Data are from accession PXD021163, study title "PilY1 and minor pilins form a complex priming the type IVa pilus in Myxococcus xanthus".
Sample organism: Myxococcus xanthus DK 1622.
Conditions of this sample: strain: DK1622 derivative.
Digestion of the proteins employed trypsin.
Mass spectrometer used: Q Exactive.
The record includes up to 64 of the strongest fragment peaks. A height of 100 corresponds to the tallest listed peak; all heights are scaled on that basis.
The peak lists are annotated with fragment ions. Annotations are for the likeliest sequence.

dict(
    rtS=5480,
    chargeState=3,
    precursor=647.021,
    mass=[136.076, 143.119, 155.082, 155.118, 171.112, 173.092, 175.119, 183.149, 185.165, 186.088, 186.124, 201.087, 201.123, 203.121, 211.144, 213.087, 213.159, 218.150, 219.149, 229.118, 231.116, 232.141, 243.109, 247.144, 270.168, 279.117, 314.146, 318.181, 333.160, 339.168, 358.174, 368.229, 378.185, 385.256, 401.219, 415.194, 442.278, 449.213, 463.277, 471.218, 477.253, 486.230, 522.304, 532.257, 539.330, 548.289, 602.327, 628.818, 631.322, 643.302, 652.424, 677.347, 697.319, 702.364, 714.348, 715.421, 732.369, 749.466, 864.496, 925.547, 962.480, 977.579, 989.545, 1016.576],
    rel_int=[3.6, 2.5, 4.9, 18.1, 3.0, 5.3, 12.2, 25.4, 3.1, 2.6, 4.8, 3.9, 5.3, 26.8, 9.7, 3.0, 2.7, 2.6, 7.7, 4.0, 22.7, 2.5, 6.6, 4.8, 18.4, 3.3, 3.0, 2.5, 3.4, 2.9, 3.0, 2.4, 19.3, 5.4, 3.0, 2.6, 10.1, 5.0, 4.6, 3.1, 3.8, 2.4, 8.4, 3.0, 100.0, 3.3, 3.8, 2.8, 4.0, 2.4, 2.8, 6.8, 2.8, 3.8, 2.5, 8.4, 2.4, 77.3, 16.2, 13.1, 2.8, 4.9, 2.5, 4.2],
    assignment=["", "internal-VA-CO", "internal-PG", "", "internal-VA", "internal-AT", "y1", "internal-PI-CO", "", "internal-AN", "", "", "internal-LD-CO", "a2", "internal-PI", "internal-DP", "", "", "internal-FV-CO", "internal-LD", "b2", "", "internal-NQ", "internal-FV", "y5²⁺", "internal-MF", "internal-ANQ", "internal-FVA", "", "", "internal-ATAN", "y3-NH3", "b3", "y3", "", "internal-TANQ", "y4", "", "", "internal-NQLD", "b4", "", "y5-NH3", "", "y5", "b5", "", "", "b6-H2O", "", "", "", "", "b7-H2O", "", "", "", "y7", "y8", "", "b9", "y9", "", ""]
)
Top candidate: VMFVATANQLDPIPGPLR
ID confidence: 0.99
Matched intensity: 79%